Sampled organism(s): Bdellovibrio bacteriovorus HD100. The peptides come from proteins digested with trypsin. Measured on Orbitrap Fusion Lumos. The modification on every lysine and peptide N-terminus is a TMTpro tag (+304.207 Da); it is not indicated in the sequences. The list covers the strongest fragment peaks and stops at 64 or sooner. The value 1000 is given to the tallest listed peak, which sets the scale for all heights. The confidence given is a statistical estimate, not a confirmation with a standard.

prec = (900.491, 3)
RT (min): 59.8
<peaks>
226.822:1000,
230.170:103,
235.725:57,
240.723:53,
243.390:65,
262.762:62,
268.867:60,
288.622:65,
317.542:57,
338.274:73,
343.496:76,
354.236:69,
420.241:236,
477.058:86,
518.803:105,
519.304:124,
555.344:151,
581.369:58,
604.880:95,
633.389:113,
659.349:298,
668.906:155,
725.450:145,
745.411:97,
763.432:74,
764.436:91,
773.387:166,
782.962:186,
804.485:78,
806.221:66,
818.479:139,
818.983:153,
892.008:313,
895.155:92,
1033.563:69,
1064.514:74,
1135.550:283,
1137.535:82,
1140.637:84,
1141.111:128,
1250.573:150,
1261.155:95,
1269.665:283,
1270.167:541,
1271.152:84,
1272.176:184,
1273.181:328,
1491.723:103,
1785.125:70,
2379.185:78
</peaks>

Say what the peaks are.
659.349 → y7+
773.387 → y8+
1064.514 → y10+
1135.550 → y11+
1250.573 → y12+
1491.723 → y15+
420.241 → b1+
555.344 → b5++
604.880 → b6++
633.389 → b7++
668.906 → b8++
725.450 → b9++
782.962 → b10++
818.479 → b11++
818.983 → b11++ isotope

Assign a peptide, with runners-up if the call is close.
DIKGSVGAIDAYQNPGSATAR
Reliability: 0.99

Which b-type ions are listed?
b1, b5, b6, b7, b8, b9, b10 and b11.

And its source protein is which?
Fimbrial assembly protein (pilQ, Q6MPI6), residues 226 to 246.

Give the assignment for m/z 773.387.
It is y8+ at m/z 773.387: the last 8 residues (NPGSATAR), charge 1+.

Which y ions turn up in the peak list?
y7, y8, y10, y11, y12 and y15.